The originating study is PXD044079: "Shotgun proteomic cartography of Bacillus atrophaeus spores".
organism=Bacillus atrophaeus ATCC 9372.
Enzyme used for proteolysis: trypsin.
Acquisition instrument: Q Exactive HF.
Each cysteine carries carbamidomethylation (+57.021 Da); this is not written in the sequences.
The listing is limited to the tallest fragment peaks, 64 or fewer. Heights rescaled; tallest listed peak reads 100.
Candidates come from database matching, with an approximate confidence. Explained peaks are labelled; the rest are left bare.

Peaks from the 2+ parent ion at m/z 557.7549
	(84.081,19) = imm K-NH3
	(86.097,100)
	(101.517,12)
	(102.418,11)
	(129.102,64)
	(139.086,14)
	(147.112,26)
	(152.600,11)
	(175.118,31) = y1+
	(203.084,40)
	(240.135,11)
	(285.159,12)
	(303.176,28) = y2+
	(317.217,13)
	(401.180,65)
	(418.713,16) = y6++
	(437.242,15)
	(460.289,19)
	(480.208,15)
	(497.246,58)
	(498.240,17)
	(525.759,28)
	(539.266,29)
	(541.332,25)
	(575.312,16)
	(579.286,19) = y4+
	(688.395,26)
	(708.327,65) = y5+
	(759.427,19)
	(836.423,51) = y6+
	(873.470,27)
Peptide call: M(+15.99)MKEFEQR 60%; or MM(+15.99)KEFEQR 40%
Protein match: Trigger factor (tig, A0ABM5LZT8) | Protein positions: 316-323